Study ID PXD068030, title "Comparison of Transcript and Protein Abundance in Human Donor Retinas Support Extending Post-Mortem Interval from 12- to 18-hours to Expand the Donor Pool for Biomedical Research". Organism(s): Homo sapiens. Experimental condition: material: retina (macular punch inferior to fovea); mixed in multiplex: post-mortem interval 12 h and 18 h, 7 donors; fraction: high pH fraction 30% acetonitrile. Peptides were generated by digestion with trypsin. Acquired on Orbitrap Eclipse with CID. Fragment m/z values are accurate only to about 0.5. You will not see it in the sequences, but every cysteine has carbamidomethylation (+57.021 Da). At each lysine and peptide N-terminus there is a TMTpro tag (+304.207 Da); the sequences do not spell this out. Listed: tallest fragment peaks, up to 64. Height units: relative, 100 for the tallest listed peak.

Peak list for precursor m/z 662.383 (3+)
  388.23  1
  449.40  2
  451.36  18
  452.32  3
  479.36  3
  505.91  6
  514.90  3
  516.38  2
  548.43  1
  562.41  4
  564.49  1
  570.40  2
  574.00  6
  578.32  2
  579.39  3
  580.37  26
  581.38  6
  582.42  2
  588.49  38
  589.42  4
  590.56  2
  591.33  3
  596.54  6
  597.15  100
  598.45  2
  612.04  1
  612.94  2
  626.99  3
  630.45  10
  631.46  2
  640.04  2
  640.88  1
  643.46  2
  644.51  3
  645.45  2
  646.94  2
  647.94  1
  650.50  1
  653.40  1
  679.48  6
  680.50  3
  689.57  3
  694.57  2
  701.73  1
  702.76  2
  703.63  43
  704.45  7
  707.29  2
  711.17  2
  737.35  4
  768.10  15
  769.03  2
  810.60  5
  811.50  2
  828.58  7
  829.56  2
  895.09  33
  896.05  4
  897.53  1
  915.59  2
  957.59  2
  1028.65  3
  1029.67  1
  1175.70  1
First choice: VDPLVSLM(ox)MVEK
Confidence: confident, 99%
Modifications: oxidation on M8
Molecular formula: C76[13C]14H155N15[15N]4O25S2
Calculated mass: 1984.1234 Da
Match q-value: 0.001
From protein: 26S proteasome regulatory subunit 8 (PSMC5, P62195)
Taxon: Homo sapiens
Residues the ladder does not order: V1-V5
Ions assigned:
| m/z | ion |
|---|---|
| 451.36 | y1 |
| 452.32 | y1 isotope |
| 479.36 | y5(2+) |
| 505.91 | b7-H2O(2+) |
| 514.90 | b7(2+) |
| 562.41 | y2-H2O |
| 580.37 | y2 |
| 581.38 | y2 isotope |
| 588.49 | b8(2+) or a3 |
| 598.45 | b3-H2O |
| 679.48 | y3 |
| 680.50 | y3 isotope |
| 703.63 | b10(2+) |
| 768.10 | b11(2+) |
| 828.58 | b5 |
| 829.56 | b5 isotope |
| 915.59 | b6 |
| 957.59 | y5 |
| 1028.65 | b7 |
| 1029.67 | b7 isotope |
| 1175.70 | b8 |